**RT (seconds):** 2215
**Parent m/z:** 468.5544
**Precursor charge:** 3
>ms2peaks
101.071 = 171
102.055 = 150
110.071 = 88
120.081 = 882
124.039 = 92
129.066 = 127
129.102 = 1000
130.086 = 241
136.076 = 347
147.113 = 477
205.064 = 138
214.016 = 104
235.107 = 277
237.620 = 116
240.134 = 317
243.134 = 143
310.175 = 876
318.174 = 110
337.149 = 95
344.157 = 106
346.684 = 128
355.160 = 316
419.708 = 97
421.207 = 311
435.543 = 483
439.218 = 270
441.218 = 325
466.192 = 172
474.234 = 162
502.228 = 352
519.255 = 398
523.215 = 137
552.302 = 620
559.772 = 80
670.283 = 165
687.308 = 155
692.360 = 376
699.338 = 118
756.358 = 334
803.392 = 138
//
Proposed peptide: EKDFQGM(ox)LEYK (99%)
Formula: C62H94N14O21S
Precursor error: -1.8 ppm
Bond coverage: 6 of 10
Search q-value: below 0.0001
Protein match: Unconventional myosin-Va (Myo5a, Q99104)
Precursor neutral mass: 1402.641 Da
Stretches of unproven order: E1-Q5
Peak identities: 101.07 [imm(Q)], 102.06 [a(1)], 120.08 [imm(F)], 129.10 [y(1)-H2O], 130.09 [y(1)-NH3], 136.08 [imm(Y)], 147.11 [y(1)], 205.06 [GM(ox) internal], 240.13 [b(2)-H2O], 243.13 [LE internal], 310.18 [y(2)], 344.16 [b(6)-H2O^2+], 355.16 [b(3)-H2O], 421.21 [y(3)-H2O], 439.22 [y(3)], 502.23 [b(4)-H2O], 519.26 [KDFQ internal], 552.30 [y(4)], 687.31 [b(6)-H2O], 692.36 [y(6)-CH4SO], 699.34 [y(5)], 756.36 [y(6)]

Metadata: Sample: Mus musculus. The sample: material: brain lysate; extract: RNA pulldown eluate (biotin elution). Protein cleavage by trypsin. Acquisition instrument: Q Exactive HF.